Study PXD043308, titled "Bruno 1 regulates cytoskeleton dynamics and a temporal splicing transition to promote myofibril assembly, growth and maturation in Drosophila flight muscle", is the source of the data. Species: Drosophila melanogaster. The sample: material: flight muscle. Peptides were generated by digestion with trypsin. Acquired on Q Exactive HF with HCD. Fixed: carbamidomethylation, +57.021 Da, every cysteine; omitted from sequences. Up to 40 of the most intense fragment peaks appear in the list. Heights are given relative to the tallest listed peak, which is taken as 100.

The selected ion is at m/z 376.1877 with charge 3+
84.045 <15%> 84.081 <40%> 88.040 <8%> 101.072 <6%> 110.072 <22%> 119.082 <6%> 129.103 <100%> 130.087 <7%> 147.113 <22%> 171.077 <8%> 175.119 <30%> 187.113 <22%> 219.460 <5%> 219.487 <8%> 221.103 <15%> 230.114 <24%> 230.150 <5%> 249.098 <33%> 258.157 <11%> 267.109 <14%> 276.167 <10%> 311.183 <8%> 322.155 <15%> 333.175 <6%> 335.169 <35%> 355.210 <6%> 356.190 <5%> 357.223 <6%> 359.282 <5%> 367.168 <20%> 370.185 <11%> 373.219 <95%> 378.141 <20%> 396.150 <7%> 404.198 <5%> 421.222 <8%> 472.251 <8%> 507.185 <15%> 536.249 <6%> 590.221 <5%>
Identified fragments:
175.119  y1
276.167  y2
373.219  y3
187.113  y3²⁺
333.175  y8³⁺
267.109  b2
396.150  b3
258.157  y2-H2O
355.210  y3-H2O
356.190  y3-NH3
249.098  b2-H2O
378.141  b3-H2O
507.185  b4-H2O
370.185  p-H2O³⁺
230.150  TK internal
84.045  immonium E-H2O
84.081  immonium K-NH3
110.072  immonium H
Potential peptides:
1. EHEETKPTR - confident
Modified residues: none | Formula: C46H75N15O18 | Error: -0.2 ppm | Cleavages seen: 6 of 8 | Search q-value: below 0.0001 | Source protein: Su(P) protein (mPges2, O77287) | Residues: 92-100